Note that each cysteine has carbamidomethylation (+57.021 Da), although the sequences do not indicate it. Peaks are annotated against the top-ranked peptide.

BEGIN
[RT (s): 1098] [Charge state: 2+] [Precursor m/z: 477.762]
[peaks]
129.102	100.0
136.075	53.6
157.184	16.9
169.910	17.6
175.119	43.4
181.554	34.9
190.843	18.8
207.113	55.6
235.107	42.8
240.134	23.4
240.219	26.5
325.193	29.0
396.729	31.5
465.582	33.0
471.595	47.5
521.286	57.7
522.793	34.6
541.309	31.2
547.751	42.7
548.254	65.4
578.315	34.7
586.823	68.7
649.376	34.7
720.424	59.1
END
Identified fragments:
175.119: y1 +R
521.286: y4 +QFA
649.376: y5 +K
325.193: y5 2+
720.424: y6 +A
235.107: b2 +YA
207.113: a2
136.075: Y immonium
ID: YAAKQFAR
Estimated confidence: 0.98
Other candidates: none in contention
Modifications: none
Molecular formula: C44H67N13O11
Bonds covered: 4 of 7
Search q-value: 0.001
Protein match: Large ribosomal subunit protein mL64 (GADD45GIP1, Q8TAE8)
Taxon: Homo sapiens
Measured neutral mass: 953.509 Da
Residues the ladder does not order: Y1-A2, Q5-A7

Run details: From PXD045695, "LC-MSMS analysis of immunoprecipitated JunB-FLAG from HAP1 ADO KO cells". The sample analysed here came from Homo sapiens. Conditions of this sample: strain: HAP1; material: cells; genotype: ADO knockout, transfected with JUNB-FLAG plasmid; health: chronic myelogenous leukemia derived cell line; treatment: non-targeting control siRNA; dose: 25 nM siRNA; medium: IMDM; extract: JUNB-FLAG immunoprecipitation (Flag-Trap), Arg-C digest. Acquisition details: instrument Orbitrap Eclipse, fragmentation HCD.